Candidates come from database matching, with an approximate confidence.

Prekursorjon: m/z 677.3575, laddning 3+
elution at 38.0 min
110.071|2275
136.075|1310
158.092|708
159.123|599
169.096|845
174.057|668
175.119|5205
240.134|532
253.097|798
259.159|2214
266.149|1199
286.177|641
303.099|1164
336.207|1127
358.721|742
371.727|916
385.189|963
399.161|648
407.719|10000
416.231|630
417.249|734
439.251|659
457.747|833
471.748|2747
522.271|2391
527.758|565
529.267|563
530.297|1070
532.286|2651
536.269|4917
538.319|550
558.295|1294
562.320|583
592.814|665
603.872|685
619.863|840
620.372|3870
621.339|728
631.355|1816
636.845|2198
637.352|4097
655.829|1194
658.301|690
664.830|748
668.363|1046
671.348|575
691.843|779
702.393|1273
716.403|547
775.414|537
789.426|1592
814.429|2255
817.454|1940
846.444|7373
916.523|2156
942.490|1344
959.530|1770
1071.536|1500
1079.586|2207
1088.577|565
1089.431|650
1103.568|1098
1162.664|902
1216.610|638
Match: K(me2)EEK(me2)GADQEIGSAVSAAQR
Chance of being right: 0.55
Close rivals: (me2)-KEEK(me2)GADQEIGSAVSAAQR (confidence 0.30)
Positional isomers that this scan does not fully resolve.
From protein: Translation initiation factor eIF2B subunit delta (Eif2b4, Q61749)
Protein positions: 51-69
Organism: Mus musculus
Fragment assignments (first sequence):
175.12 → y(1) +R
532.29 → y(5)
631.36 → y(6) +V
702.39 → y(7) +A
789.43 → y(8) +S
846.44 → y(9) +G
959.53 → y(10) +I
1088.58 → y(11) +E
286.18 → b(2) +K(me2)E
814.43 → b(7)
407.72 → b(7)++
942.49 → b(8) +Q
471.75 → b(8)++
1071.54 → b(9) +E
536.27 → b(9)++
592.81 → b(10)++ +I
664.83 → b(12)++ +GS
158.09 → y(1)-NH3
527.76 → b(9)-NH3++
655.83 → b(12)-H2O++
691.84 → b(13)-NH3++
671.35 → parent-H2O+++

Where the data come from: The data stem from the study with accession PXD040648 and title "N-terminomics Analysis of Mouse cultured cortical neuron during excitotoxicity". Origin (species): Mus musculus. The study asks which neuronal proteins are proteolytically processed during glutamate-induced excitotoxicity, using N-terminomics (TAILS) on cultured mouse cortical neurons. Untreated neurons and neurons treated with 100 µM glutamate, with or without 20 µM calpeptin, for 30 or 240 min were differentially dimethyl-labelled and combined 1:1, in three biological replicates. These runs appear to be fractions of a calpeptin plus glutamate, 240 min, replicate 3 mix. The sample: strain: C57BL/6; material: primary cortical neurons (embryonic, 7 days in vitro); medium: neurobasal medium with B27; extract: N-terminal peptide enrichment (TAILS); fraction: fraction 2. Proteins were digested with trypsin. MS instrument: LTQ Orbitrap | fragmentation: HCD.